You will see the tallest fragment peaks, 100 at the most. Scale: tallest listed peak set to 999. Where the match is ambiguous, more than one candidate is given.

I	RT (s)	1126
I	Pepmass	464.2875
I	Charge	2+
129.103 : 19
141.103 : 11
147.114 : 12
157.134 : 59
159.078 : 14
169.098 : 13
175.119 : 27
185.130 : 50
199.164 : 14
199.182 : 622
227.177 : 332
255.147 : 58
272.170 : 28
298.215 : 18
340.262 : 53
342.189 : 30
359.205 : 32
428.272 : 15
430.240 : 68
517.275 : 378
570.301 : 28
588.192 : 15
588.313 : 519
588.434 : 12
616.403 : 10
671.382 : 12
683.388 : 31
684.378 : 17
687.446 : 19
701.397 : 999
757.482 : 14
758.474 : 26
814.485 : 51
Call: LILASASPR
Confidence in the match: 99%
Alternatives: none in contention
Calculated monoisotopic mass: 926.5549 Da | Bond coverage: 8 of 8 | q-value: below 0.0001 | Order taken from the database: none
Fragment assignments:
157.13,internal-LA-CO
159.08,internal-AS
175.12,y1
185.13,internal-LA
199.18,a2
227.18,b2
255.15,y2-NH3
272.17,y2
298.22,internal-ILA
340.26,b3
359.21,y3
430.24,y4
517.28,y5
570.30,y6-H2O
588.31,y6
683.39,y7-H2O
701.40,y7
814.49,y8

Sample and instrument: Sample conditions: material: cells; genotype: wild type; treatment: electron donor: methanol; dose: 20 mM; medium: sulfate basal medium with cobalt and vitamin B12; time: mid-exponential phase. The digest was prepared with trypsin. The mass spectrometer used was Orbitrap Exploris 480, with HCD as the fragmentation method.